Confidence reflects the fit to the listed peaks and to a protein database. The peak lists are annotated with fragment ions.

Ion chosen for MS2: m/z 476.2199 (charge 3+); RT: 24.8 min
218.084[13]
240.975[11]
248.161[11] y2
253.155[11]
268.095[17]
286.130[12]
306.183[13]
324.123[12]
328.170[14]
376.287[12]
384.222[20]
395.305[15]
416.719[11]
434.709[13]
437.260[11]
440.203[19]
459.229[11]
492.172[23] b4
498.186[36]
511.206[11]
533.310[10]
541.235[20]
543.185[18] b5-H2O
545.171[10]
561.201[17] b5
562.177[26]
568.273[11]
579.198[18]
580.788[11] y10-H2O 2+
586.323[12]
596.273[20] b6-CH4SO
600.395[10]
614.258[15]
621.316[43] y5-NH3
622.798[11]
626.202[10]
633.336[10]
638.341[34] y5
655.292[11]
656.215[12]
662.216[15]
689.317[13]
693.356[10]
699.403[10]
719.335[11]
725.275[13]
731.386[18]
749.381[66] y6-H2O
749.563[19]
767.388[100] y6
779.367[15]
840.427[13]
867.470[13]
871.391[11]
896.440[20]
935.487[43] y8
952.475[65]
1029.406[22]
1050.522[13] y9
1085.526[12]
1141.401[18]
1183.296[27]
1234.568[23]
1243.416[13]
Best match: TM[Oxidation]QDS[Dehydrated]VEDFKTK - likely or TM[Oxidation]QD[Dehydrated]SVEDFKTK - unlikely
Protein match: Keratin, type II cytoskeletal 4 (KRT4, P19013)
Organism: Homo sapiens
Observed mass: 1425.638 Da

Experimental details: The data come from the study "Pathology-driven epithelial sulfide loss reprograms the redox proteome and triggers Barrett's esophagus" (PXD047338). organism=Homo sapiens. Sample details: material: esophageal biopsy. Cleaved with trypsin. Instrument | timsTOF Pro 2.